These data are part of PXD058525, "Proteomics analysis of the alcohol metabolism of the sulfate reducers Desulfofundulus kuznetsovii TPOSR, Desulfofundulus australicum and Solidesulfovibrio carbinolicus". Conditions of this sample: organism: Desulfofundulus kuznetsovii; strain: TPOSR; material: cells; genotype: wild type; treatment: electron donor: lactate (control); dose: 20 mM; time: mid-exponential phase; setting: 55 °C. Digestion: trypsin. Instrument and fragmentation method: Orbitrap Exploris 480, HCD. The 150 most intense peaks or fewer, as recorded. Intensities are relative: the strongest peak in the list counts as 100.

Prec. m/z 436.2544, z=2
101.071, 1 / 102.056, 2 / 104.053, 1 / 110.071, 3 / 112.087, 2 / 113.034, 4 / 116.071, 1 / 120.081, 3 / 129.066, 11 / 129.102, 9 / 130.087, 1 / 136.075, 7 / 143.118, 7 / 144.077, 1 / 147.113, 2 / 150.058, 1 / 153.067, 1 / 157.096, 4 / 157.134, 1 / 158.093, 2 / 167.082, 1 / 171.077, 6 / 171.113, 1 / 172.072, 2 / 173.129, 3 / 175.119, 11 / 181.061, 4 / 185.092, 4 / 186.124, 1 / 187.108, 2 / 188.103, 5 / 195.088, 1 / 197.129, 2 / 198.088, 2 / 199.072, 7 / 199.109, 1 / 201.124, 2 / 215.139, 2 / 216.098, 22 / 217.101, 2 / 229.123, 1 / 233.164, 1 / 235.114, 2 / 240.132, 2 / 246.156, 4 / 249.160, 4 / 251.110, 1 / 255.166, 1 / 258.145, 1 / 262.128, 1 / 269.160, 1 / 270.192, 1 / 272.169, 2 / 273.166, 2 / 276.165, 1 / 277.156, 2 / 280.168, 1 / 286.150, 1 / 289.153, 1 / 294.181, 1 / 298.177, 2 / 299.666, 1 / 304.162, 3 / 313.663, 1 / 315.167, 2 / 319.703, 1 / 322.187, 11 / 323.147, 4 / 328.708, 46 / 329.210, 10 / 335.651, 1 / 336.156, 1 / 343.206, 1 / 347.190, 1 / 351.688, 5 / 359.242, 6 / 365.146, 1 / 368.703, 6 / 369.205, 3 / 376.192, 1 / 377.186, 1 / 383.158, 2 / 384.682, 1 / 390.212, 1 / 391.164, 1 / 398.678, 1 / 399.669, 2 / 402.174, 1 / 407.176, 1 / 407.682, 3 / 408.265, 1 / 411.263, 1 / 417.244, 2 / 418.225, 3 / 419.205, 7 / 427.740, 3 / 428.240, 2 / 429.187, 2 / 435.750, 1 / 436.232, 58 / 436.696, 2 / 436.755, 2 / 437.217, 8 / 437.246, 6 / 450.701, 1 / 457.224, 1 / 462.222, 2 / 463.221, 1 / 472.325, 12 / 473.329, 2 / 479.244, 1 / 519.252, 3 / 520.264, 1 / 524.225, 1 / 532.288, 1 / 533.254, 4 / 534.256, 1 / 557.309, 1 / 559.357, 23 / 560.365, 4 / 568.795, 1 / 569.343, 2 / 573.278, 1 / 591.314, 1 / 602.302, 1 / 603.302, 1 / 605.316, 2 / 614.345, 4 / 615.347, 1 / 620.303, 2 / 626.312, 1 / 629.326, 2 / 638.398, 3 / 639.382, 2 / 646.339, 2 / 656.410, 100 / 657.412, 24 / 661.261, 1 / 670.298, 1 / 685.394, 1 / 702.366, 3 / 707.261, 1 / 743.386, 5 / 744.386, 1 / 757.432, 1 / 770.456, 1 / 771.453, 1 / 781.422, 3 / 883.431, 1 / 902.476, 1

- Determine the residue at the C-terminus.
  The residue is arginine (R).

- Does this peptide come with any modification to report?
  No, nothing to report.

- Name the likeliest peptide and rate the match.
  {"TNPSLIAR": 0.99}

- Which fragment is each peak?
  y1 +R 175.119, y2 +A 246.156, y3 +I 359.242, y4 +L 472.325, y5 +S 559.357, y6 +P 656.410, y6(2+) 328.708, y7 +N 770.456, b2 +TN 216.098, y1-NH3 158.093, y6-H2O 638.398, y6-NH3 639.382, y6-H2O(2+) 319.703, b2-H2O 198.088, b2-NH3 199.072, b4-NH3 383.158, a2 188.103, p-NH3(2+) 427.740, PS-CO internal 157.096, PS-H2O internal 167.082, SL-CO internal 173.129, PS internal 185.092, SL internal 201.124, PSL-H2O internal 280.168, PSL internal 298.177, PSLI internal 411.263, imm(R-NH3) 112.087, b2 iso1 217.101, y6(2+) iso1 329.210, p-NH3(2+) iso1 428.240, y4 iso1 473.329, y5 iso1 560.365, y6 iso1 657.412, y7 iso1 771.453

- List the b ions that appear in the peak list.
  b2.